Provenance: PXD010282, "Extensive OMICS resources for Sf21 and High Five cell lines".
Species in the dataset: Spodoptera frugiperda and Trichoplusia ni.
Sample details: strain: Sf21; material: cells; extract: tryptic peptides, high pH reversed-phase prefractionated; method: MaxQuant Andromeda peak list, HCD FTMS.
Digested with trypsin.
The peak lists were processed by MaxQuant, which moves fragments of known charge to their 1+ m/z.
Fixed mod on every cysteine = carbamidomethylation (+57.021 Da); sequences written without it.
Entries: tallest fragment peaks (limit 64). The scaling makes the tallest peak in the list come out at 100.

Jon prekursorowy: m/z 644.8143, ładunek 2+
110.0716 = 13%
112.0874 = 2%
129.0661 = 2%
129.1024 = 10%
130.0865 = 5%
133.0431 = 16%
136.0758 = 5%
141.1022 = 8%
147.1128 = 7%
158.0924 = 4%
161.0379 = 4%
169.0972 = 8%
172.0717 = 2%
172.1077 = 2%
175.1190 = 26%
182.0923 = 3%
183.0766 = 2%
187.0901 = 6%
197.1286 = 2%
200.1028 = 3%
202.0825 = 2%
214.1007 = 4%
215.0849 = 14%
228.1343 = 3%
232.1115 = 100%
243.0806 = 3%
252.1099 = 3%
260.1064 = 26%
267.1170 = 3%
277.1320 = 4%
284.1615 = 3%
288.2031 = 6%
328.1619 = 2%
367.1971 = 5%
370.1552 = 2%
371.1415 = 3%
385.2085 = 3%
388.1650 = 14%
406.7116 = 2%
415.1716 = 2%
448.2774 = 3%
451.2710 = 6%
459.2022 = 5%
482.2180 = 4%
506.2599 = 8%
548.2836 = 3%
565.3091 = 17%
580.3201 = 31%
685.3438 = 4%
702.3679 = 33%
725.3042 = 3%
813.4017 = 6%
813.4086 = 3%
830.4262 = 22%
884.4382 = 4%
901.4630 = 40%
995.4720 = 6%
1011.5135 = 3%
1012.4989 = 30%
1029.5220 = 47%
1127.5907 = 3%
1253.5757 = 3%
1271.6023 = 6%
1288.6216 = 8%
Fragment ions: 175.1190 is y1 | 288.2031 is y2 | 451.2710 is y3 | 565.3091 is y4 | 702.3679 is y5 | 830.4262 is y6 | 901.4630 is y7 | 1029.5220 is y8 | 260.1064 is b2 | 388.1650 is b3 | 459.2022 is b4 | 158.0924 is y1-NH3 | 548.2836 is y4-NH3 | 685.3438 is y5-NH3 | 813.4017 is y6-NH3 | 884.4382 is y7-NH3 | 1012.4989 is y8-NH3 | 370.1552 is b3-H2O | 371.1415 is b3-NH3 | 133.0431 is a1 | 232.1115 is a2 | 1288.6216 is p | 172.1077 is int. QA-CO | 200.1028 is int. QA | 228.1343 is int. VQ | 252.1099 is int. HN | 328.1619 is int. QAQ | 415.1716 is int. HNY | 110.0716 is H immonium | 112.0874 is R-NH3 immonium | 136.0758 is Y immonium
Potential peptides:
#1 CVQAQHNYLR (firm)
PTMs: only the fixed ones
Chemical formula: C54H85N19O16S
Mass error: -0.1 ppm
Bonds covered: 8 of 9
Precursor neutral mass: 1287.614 Da
Residues whose order the peaks leave open: C1-V2